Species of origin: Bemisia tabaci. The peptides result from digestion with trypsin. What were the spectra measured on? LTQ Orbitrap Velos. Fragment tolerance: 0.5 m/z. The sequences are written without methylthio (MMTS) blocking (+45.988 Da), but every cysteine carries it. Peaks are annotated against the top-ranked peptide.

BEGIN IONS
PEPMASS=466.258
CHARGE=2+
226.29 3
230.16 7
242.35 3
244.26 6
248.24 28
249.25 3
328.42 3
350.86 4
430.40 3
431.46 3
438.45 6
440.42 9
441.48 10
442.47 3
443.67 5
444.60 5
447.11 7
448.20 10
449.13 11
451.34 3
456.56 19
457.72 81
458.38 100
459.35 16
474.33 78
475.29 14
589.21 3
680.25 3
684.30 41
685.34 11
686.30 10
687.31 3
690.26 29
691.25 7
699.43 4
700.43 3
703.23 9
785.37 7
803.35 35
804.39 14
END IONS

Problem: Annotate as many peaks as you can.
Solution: 248.24 = y2 +TK, 474.33 = y4 +PE, 589.21 = y5 +D, 690.26 = y6 +T, 803.35 = y7 +L, 458.38 = b4, 684.30 = b6 +PE, 230.16 = y2-H2O, 459.35 = b4 M+1, 475.29 = y4 M+1, 685.34 = b6 M+1, 691.25 = y6 M+1, 804.39 = y7 M+1

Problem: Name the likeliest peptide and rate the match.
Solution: KLTDPETK [secure]

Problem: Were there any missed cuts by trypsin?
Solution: n = 1; after K1.

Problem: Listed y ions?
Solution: y2, y4, y5, y6 and y7.

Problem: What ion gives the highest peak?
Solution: What appears at m/z 458.38 is b4, namely the first 4 residues (KLTD), charge 1+.